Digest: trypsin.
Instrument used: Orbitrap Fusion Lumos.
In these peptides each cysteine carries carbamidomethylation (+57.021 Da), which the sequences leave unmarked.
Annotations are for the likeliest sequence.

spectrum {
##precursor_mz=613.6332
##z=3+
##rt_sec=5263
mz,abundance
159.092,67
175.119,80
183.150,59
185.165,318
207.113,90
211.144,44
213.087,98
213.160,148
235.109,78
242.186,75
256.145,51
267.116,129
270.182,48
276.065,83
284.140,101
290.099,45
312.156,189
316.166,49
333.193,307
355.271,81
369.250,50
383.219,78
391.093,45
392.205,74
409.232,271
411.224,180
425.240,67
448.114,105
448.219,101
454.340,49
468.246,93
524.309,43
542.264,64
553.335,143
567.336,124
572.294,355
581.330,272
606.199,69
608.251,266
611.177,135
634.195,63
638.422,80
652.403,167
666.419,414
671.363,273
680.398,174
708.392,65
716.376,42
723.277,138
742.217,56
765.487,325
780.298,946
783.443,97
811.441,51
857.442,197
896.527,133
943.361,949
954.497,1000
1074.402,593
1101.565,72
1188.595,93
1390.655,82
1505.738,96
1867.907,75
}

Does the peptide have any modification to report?
None to report.

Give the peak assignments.
333.193 y2; 448.219 y3; 608.251 y4; 723.277 y5; 780.298 y6; 943.361 y7; 1074.402 y8; 242.186 b2; 355.271 b3; 666.419 b6; 765.487 b7; 896.527 b8; 316.166 y2-NH3; 638.422 a6; 183.150 internal IP-CO; 211.144 internal IP; 213.087 internal PD; 276.065 internal DC; 312.156 internal PDV; 391.093 internal DCD; 411.224 internal PDVV; 425.240 internal IPDV; 448.114 internal GDCD; 542.264 internal PDVVM; 159.092 immonium W

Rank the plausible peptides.
1) IKIPDVVMYGDCDWK	99%
Likely also present: IVYASDSFPWVYPHR/3 at m/z 612.97, with 175.119 y1; 213.160 b2; 409.232 y3; 572.294 y4; 671.363 y5; 857.442 y6; 954.497 y7; 1101.565 y8; 1188.595 y9; 1390.655 y11